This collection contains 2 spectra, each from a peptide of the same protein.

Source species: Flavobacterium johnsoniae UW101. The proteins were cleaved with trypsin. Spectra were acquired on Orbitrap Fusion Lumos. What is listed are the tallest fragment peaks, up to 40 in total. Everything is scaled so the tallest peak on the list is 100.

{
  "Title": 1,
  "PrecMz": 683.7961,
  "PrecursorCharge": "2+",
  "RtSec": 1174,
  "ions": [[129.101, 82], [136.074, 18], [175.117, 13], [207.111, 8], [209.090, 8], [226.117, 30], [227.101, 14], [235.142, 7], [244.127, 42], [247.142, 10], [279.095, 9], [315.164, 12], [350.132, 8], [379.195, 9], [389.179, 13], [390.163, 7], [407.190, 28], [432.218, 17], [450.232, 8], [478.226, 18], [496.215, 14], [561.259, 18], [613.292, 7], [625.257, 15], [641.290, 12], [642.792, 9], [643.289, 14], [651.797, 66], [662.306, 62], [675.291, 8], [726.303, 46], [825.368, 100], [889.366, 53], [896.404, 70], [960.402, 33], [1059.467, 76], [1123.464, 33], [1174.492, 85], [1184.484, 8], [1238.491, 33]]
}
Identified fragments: 175.117 (y1 +R); 496.215 (y4 +SSM[Oxidation]); 625.257 (y5 +E); 726.303 (y6 +T); 889.366 (y7 +Y); 960.402 (y8 +A); 1123.464 (y9 +Y); 1238.491 (y10 +D); 244.127 (b2 +KD); 407.190 (b3 +Y); 478.226 (b4 +A); 641.290 (b5 +Y); 432.218 (y4-CH4SO); 561.259 (y5-CH4SO); 662.306 (y6-CH4SO); 825.368 (y7-CH4SO); 896.404 (y8-CH4SO); 1059.467 (y9-CH4SO); 1174.492 (y10-CH4SO); 226.117 (b2-H2O); 227.101 (b2-NH3); 389.179 (b3-H2O); 390.163 (b3-NH3); 379.195 (a3); 450.232 (a4); 613.292 (a5); 651.797 (parent-CH4SO++); 279.095 (int(DY)); 350.132 (int(DYA)); 136.074 (immonium Y)
Plausible peptides: {"KDYAYTESSM[Oxidation]R": "secure"}

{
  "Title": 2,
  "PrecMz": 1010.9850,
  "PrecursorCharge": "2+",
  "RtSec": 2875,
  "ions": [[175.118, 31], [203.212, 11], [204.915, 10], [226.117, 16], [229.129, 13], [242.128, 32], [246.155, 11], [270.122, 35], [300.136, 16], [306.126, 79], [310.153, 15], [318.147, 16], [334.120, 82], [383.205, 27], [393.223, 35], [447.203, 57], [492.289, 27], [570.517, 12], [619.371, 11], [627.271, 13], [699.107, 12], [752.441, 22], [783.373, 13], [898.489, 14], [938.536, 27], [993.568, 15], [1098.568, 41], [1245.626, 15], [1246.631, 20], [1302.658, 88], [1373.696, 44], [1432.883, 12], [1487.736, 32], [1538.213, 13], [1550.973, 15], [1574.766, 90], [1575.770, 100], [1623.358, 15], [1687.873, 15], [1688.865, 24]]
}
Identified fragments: 175.118 (y1 +R); 246.155 (y2 +A); 393.223 (y3 +F); 492.289 (y4 +V); 752.441 (y6 +FI); 938.536 (y8 +SV); 1098.568 (y9 +C[Carbamidomethyl]); 1245.626 (y10 +F); 1302.658 (y11 +G); 1373.696 (y12 +A); 1487.736 (y13 +N); 1574.766 (y14 +S); 334.120 (b2 +M[Oxidation]W); 447.203 (b3 +I); 229.129 (y2-NH3); 270.122 (b2-CH4SO); 383.205 (b3-CH4SO); 306.126 (a2); 1246.631 (y10 M+1); 1575.770 (y14 M+1)
Plausible peptides: {"M[Oxidation]WISNAGFC[Carbamidomethyl]SVFIVFAR": "secure"}

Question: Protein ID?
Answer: Acyl-CoA dehydrogenase domain protein (Fjoh_4756, A5FAM0).

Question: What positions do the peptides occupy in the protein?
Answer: KDYAYTESSMR (60-70), MWISNAGFCSVFIVFAR (184-200).

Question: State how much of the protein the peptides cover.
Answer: They cover 28 of 601 residues (5%).